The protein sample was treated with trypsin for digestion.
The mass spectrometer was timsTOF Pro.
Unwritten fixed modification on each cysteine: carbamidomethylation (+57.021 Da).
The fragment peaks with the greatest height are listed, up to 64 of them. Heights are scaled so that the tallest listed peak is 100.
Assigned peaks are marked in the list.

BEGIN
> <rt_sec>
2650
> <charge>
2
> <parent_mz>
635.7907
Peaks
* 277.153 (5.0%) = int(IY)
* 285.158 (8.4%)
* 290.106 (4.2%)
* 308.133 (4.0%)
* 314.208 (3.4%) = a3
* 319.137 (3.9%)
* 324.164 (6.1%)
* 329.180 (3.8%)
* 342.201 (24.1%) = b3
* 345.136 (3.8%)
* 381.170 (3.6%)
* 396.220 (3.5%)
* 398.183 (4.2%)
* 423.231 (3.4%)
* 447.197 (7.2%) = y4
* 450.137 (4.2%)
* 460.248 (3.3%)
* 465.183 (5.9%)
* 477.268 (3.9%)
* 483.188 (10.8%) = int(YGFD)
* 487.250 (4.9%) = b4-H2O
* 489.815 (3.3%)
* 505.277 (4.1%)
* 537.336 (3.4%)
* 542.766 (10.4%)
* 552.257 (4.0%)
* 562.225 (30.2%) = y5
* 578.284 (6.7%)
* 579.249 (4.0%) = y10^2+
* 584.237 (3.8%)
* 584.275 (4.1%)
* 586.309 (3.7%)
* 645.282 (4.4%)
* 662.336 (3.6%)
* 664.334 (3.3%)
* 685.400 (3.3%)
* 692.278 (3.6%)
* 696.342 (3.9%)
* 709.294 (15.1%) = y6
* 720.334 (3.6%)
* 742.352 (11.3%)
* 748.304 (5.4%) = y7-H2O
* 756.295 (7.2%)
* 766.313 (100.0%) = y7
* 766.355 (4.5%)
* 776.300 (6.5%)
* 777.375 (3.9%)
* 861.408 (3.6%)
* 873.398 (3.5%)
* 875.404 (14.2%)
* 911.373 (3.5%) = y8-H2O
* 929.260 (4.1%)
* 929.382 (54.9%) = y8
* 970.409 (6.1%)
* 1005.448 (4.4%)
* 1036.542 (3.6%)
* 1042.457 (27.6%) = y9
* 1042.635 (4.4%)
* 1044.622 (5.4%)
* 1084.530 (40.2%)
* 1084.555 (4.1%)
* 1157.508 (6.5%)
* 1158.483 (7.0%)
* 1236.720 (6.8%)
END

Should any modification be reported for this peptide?
Nope.

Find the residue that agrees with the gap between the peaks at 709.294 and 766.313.
Delta = 57.019; match: glycine (G) (residue mass 57.021).

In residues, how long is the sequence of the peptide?
A total of 11 residues.

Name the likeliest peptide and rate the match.
- IDIYGFDGSFH (very strong, 99%)

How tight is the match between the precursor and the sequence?
A theoretical m/z of 635.7906 puts the error at +0.2 ppm.

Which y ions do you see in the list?
y4, y5, y6, y7, y8, y9 and y10.

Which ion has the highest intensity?
The m/z 766.313 peak is y7, meaning the last 7 residues (GFDGSFH), charge 1+.